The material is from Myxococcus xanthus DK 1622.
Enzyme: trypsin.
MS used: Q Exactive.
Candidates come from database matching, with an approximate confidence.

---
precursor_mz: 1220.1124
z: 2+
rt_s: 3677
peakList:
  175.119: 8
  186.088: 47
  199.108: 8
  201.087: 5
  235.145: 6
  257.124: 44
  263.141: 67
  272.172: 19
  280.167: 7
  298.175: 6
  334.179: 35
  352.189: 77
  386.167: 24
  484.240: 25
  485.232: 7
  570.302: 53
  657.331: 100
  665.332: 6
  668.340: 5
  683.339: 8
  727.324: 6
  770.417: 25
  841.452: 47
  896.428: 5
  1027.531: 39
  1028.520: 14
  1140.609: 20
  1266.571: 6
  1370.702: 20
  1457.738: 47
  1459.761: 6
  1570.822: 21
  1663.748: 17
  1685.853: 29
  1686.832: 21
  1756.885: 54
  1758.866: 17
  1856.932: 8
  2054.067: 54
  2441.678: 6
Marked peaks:
175.119,y1
272.172,y2
570.302,y5
657.331,y6
770.417,y7
841.452,y8
1027.531,y9
1140.609,y10
1370.702,y12
1457.738,y13
1570.822,y14
1685.853,y15
1756.885,y16
2054.067,y19
186.088,b2
257.124,b3
386.167,b4
683.339,b7
665.332,b7-H2O
199.108,int. PT
201.087,int. AE
280.167,int. PTV-H2O
298.175,int. PTV
484.240,int. PTVAD
Matches: {"NAAEPTVADISTELWAISPSNPR": 0.99}
Formula: C106H167N29O37; Calculated monoisotopic mass: 2438.2078 Da; Intensity explained: 70%; Bonds covered: 16 of 22; Protein match: Lipoprotein (MXAN_2194, Q1DAA6); Position in protein: 52-74; Stretches of unproven order: N1-A2, P5-V7, T12-E13, P19-N21